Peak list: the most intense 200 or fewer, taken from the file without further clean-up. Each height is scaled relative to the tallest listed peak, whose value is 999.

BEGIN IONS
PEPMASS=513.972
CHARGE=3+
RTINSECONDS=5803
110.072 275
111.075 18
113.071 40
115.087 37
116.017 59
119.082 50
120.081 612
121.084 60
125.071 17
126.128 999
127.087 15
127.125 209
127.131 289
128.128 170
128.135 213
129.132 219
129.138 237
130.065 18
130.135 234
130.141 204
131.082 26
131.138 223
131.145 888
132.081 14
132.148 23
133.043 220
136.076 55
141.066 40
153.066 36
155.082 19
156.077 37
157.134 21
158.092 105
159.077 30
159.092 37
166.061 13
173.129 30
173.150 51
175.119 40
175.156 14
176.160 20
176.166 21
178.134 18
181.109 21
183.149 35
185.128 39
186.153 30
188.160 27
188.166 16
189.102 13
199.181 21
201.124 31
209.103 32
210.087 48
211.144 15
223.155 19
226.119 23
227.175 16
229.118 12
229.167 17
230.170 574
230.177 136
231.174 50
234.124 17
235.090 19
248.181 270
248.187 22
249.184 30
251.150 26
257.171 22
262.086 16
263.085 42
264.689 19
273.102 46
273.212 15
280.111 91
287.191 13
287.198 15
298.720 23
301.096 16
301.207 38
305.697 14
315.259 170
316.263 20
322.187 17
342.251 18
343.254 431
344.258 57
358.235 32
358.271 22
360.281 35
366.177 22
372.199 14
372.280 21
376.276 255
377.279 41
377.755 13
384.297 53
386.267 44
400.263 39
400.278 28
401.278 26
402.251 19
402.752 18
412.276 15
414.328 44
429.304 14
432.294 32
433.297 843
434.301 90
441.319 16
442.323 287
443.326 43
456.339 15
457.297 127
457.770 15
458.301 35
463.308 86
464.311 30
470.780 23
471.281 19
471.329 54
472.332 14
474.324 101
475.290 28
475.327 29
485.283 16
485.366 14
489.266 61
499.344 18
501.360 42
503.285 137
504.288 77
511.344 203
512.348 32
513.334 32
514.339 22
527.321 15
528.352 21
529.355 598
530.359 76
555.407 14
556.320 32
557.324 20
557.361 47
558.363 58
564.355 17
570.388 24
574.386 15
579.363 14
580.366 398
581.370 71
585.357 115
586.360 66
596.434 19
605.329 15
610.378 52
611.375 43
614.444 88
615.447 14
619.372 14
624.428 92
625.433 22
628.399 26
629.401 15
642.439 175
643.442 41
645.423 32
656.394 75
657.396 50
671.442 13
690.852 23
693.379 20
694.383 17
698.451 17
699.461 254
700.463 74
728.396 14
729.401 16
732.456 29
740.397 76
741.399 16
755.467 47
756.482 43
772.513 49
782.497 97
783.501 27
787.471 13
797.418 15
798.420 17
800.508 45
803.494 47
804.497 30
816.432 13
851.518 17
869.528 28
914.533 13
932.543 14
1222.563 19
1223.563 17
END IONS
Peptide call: [TMT6plex]-LVSLGTC[Carbamidomethyl]FGK[TMT6plex]
Conf.: 99%
Close rivals: n/a
PTMs: a TMT 6/10/11-plex tag on the N-terminus, carbamidomethylation on C7 and a TMT 6/10/11-plex tag on K10
Theoretical neutral mass: 1538.8896 Da
Intensity explained: 67%
Bond coverage: 9 of 9
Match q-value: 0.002
Source protein: 60S ribosome subunit biogenesis protein NIP7 homolog (NIP7, Q9Y221)
Organism: Homo sapiens
Residues whose order the peaks leave open: none
Explained peaks:
* 376.276 = y1
* 433.297 = y2
* 580.366 = y3
* 740.397 = y4
* 343.254 = b1
* 442.323 = b2
* 529.355 = b3
* 642.439 = b4
* 699.461 = b5
* 800.508 = b6
* 511.344 = b3-18
* 624.428 = b4-18
* 782.497 = b6-18
* 315.259 = a1
* 414.328 = a2
* 501.360 = a3
* 614.444 = a4
* 772.513 = a6
* 131.082 = internal GT-28
* 141.066 = internal GT-18
* 159.077 = internal GT
* 173.129 = internal SL-28
* 201.124 = internal SL
* 262.086 = internal TC[Carbamidomethyl]
* 120.081 = imm(F)
* 133.043 = imm(C(cam))
* 230.170 = tag ion
* 126.128 = reporter ion
* 127.125 = reporter ion
* 127.131 = reporter ion
* 128.128 = reporter ion
* 128.135 = reporter ion
* 129.132 = reporter ion
* 129.138 = reporter ion
* 130.135 = reporter ion
* 130.141 = reporter ion
* 131.138 = reporter ion
* 131.145 = reporter ion
* 121.084 = imm(F)+i
* 132.148 = reporter ion+i
* 231.174 = tag ion+i
* 316.263 = a1+i
* 344.258 = b1+i
* 377.279 = y1+i
* 434.301 = y2+i
* 443.326 = b2+i
* 512.348 = b3-18+i
* 530.359 = b3+i
* 581.370 = y3+i
* 615.447 = a4+i
* 625.433 = b4-18+i
* 643.442 = b4+i
* 700.463 = b5+i
* 741.399 = y4+i
* 783.501 = b6-18+i

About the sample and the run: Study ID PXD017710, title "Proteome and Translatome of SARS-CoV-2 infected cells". Sample: Homo sapiens. Sample details: run type: fraction series; material: cells; fraction: 8. The peptides come from proteins digested with trypsin. Instrument = Q Exactive HF; fragmentation = HCD.